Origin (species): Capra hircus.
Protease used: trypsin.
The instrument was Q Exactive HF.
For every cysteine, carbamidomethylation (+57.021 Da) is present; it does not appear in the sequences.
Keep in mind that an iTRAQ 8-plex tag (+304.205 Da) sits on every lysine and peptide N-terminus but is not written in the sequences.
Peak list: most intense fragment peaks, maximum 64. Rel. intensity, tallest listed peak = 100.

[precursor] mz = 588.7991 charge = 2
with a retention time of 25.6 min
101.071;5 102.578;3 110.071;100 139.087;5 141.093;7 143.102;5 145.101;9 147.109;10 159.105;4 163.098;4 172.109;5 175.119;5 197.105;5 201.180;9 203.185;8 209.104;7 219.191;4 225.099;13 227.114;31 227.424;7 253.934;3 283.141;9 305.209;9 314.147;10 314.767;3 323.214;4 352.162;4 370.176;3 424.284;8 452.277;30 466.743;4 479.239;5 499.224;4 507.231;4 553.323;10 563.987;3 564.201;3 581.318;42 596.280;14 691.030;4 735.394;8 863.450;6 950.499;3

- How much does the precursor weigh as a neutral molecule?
  In daltons, 1175.584, from (m/z − 1.00728) × 2.

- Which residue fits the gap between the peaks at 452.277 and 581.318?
  gap=129.041; residue=glutamate (E); residue mass=129.043

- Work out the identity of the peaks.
  227.114 [y2 +HA]; 314.147 [y3 +S]; 499.224 [y5 +GQ]; 596.280 [y6 +P]; 452.277 [b1 +F]; 581.318 [b2 +E]; 735.394 [b4 +PG]; 863.450 [b5 +Q]; 950.499 [b6 +S]; 209.104 [y2-H2O]; 424.284 [a1]; 553.323 [a2]; 197.105 [SH-CO internal]; 225.099 [SH internal]; 283.141 [PGQ internal]; 507.231 [PGQSH internal]; 101.071 [imm. Q]; 110.071 [imm. H]; 305.209 [cleaved tag]

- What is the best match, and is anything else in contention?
  FEPGQSHA - 0.98

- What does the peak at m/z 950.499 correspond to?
  It is b6 at m/z 950.499: the first 6 residues (FEPGQS), charge 1+.

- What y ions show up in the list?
  y2, y3, y5 and y6.